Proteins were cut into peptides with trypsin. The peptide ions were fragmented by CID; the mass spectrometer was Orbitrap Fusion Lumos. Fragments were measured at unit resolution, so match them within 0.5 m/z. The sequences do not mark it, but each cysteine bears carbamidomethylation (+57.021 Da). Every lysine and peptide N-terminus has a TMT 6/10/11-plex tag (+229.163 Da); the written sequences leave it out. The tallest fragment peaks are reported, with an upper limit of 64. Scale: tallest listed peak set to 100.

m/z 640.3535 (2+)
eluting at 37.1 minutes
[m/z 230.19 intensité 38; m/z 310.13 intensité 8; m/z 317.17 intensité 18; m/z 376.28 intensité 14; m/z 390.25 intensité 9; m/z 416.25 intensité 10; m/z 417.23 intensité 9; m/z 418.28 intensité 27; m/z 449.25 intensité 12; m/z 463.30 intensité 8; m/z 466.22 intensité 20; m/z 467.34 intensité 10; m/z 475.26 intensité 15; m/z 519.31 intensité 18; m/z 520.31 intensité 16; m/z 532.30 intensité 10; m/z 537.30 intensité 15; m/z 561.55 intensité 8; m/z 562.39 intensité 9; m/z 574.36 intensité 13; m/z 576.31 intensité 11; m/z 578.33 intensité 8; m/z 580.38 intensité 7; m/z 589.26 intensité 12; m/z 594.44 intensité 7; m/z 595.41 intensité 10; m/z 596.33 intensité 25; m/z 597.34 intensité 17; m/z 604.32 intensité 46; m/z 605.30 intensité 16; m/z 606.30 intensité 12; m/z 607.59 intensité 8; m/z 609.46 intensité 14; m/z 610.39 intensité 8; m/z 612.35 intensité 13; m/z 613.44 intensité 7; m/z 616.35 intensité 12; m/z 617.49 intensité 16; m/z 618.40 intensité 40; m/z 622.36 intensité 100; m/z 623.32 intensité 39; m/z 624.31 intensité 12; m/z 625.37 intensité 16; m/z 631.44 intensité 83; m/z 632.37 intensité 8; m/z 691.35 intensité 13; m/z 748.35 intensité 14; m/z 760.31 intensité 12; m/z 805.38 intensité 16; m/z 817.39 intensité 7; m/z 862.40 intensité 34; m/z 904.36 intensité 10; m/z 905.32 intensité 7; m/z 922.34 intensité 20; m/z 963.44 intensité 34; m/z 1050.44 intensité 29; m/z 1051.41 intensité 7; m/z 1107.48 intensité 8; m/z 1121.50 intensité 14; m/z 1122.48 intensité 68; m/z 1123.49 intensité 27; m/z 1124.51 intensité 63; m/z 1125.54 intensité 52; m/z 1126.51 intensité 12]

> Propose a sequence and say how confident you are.
1. STGGGGNGSK (99%)

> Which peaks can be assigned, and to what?
317.17 b1+, 376.28 y1+, 390.25 a2+, 418.28 b2+, 463.30 y2+, 475.26 b3+, 520.31 y3+, 532.30 b4+, 589.26 b5+, 616.35 y4-H2O+, 631.44 precursor-H2O++, 691.35 y5+, 748.35 y6+, 760.31 b7+, 805.38 y7+, 817.39 b8+, 862.40 y8+, 904.36 b9+, 905.32 b9+ isotope, 963.44 y9+